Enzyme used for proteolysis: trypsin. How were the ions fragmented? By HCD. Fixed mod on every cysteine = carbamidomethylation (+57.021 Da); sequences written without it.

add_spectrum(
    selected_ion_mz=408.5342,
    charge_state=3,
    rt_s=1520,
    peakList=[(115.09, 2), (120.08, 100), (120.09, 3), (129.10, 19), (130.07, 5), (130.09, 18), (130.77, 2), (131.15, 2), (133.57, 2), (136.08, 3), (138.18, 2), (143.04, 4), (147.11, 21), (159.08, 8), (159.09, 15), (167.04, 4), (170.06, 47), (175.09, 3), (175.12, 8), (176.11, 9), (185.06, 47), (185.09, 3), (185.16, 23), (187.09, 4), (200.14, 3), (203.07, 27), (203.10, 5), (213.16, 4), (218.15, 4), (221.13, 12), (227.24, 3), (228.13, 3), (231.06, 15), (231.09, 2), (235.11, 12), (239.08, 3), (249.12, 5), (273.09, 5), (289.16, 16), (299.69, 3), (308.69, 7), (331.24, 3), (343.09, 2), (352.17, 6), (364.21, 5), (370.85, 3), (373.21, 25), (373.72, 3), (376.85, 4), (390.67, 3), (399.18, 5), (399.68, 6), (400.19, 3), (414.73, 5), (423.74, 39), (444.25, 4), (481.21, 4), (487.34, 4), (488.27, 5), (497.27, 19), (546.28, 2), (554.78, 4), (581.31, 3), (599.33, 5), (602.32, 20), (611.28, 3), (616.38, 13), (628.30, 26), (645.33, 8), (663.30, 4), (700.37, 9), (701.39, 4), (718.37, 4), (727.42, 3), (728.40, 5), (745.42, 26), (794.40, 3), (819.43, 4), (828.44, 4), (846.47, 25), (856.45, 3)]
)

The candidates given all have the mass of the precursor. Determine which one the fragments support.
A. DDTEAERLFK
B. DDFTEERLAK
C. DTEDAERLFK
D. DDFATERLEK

B

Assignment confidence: 0.99
Assigned peaks:
120.08 → imm. F
423.74 → y7²⁺
203.07 → a2
745.42 → y6
846.47 → y7
373.21 → y6²⁺
147.11 → y1
497.27 → y8²⁺
129.10 → y1-H2O
130.09 → y1-NH3
231.06 → b2
616.38 → y5
221.13 → FT-CO internal
308.69 → y5²⁺
728.40 → y6-NH3
249.12 → FT internal
364.21 → y6-H2O²⁺
414.73 → y7-H2O²⁺
487.34 → y4
554.78 → y9²⁺
218.15 → y2
299.69 → y5-H2O²⁺
331.24 → y3
200.14 → y2-H2O